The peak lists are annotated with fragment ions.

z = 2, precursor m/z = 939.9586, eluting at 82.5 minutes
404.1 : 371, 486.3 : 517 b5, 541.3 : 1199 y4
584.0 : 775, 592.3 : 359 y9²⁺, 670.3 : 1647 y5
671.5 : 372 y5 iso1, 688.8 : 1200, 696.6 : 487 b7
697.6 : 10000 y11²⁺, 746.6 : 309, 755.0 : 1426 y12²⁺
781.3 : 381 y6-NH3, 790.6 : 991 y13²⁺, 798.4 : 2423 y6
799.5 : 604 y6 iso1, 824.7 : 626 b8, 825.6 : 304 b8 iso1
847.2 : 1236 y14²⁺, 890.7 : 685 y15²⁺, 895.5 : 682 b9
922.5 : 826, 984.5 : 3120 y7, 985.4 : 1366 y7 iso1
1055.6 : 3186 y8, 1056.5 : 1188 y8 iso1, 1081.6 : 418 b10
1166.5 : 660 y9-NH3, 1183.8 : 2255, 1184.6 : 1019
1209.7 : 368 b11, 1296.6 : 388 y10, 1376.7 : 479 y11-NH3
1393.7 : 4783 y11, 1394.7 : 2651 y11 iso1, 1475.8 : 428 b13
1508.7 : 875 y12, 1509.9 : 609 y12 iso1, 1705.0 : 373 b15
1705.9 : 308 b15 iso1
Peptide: VSLADPIQAWQEHNDR (confident)
Modifications: none | Molecular formula: C81H123N25O27 | Calculated mass: 1877.9020 Da | Error: +0.3 ppm | Intensity explained: 87% | Backbone bonds with an ion: 14 of 15 | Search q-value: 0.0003 | Protein match: Aminopeptidase (HNR31_001884, A0A7W0C037) | Protein positions: 179-194 | Taxon: Thermaerobacillus caldiproteolyticus | Neutral mass: 1877.903 Da | Order taken from the database: N14-D15

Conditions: Species sampled: Thermaerobacillus caldiproteolyticus. The sample: strain: 1A02591; material: culture supernatant (secretome); medium: casein medium (0.3% casein, 0.2% yeast extract, artificial seawater, pH 7.5); time: 12 h growth at 55°C; extract: TCA/acetone precipitated proteins, trypsin digest; genome: JAEILW000000000. Digestion was done with trypsin. The fragmentation method was CID, and the measurements were made on LTQ Orbitrap Elite. Fragments were measured at unit resolution, so match them within 0.5 m/z.